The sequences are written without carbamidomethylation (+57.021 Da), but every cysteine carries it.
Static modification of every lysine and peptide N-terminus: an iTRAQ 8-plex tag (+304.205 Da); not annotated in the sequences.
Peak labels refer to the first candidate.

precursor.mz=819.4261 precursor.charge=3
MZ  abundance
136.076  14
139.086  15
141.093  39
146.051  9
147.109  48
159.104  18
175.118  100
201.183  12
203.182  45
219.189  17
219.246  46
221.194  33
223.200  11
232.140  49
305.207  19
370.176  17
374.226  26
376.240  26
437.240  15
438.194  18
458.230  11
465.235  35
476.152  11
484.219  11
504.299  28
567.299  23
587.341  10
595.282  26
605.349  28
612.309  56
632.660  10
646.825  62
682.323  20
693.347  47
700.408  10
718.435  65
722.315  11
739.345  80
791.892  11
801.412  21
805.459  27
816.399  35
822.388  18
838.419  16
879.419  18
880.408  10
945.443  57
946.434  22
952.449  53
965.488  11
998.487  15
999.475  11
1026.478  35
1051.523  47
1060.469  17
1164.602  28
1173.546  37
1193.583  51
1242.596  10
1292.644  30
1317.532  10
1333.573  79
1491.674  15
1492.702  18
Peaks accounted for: y1 = 175.12; y7 = 739.35; b4 = 718.44; y9 = 952.45; b9 = 1193.58; y2 = 232.14; y10 = 1051.52; b10 = 1292.64; b2 = 504.30; b3 = 605.35; y11 = 1164.60; b5 = 805.46; b1 = 376.24; y6 = 682.32; y7++ = 370.18; y8 = 838.42; y7-NH3 = 722.32; y4 = 484.22; b6 = 965.49; b3-H2O = 587.34
ID: AQTISCGGNVLVNVGPTHDGR - high
Formula: C95[13C]7H170N33[15N]O34S; Precursor error: +0.8 ppm; Backbone bonds with an ion: 16 of 20; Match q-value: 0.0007; Protein: Putative alpha-L-fucosidase (C7M84_010471, A0A3R7PGP7); Residues: 313-333; Peptide ends: one end was not made by the enzyme; Order not shown by the fragments: G7-N9, P16-T17, H18-D19

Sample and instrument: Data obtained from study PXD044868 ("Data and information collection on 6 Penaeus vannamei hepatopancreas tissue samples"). The analysed material came from Penaeus vannamei. Experimental condition: material: hepatopancreas; treatment: white spot syndrome virus infection; time: 12 h post infection. Peptides were produced with trypsin as the protease. Spectra from Q Exactive HF.